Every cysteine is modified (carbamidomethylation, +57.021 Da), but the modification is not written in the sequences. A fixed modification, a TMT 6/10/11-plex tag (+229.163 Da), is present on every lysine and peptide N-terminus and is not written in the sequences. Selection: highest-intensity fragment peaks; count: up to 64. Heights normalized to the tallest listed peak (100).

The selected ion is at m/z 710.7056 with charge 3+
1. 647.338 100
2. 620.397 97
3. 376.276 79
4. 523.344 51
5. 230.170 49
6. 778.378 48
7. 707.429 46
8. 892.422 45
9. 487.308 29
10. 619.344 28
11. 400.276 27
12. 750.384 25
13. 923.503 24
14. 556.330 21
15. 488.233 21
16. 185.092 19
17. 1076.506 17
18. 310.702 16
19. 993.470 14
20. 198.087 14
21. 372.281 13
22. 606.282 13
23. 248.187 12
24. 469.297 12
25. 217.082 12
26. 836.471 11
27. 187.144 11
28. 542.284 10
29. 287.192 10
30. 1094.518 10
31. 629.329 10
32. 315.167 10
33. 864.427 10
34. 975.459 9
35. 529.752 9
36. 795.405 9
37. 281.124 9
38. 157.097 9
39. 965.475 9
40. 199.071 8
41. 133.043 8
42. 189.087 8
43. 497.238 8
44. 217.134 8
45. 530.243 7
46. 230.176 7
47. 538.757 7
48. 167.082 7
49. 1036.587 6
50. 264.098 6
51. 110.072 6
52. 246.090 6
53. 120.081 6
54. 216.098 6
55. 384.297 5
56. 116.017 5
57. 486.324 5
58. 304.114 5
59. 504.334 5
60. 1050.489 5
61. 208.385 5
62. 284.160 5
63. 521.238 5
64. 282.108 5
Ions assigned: y1 376.276; y2 523.344; y3 620.397; y3^2 310.702; y4 707.429; y5 836.471; y6 923.503; y7 1036.587; b1 287.192; b2 400.276; b3 487.308; b4 647.338; b5 778.378; b6 892.422; b7 993.470; b8 1094.518; b3-18 469.297; b4-18 629.329; b7-18 975.459; b8-18 1076.506; a2 372.281; a4 619.344; a5 750.384; a6 864.427; a7 965.475; int SP-28 157.097; int SP-18 167.082; int SP 185.092; int SE-28 189.087; int NT-18 198.087; int SE-18 199.071; int NT 216.098; int SE 217.082; int MN 246.090; int SES 304.114; F immonium 120.081; C(cam) immonium 133.043; whole tag 230.170
Sequences that fit:
1) GISCMNTTLSESPFK | 0.99
Mods: only the fixed ones
Chemical formula: C86[13C]8H154N20[15N]2O29S2
Calculated mass: 2129.0903 Da
Error: +2.2 ppm
Intensity explained: 80%
Source protein: Inorganic pyrophosphatase (PPA1, Q15181)
Position in protein: 239-253
Precursor neutral mass: 2129.095 Da
Order taken from the database: none

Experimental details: The sample derives from Homo sapiens. Conditions of this sample: run type: fraction series; material: cells; fraction: 6. Proteins were proteolysed with trypsin. MS2 spectra: HCD, acquired on Q Exactive HF.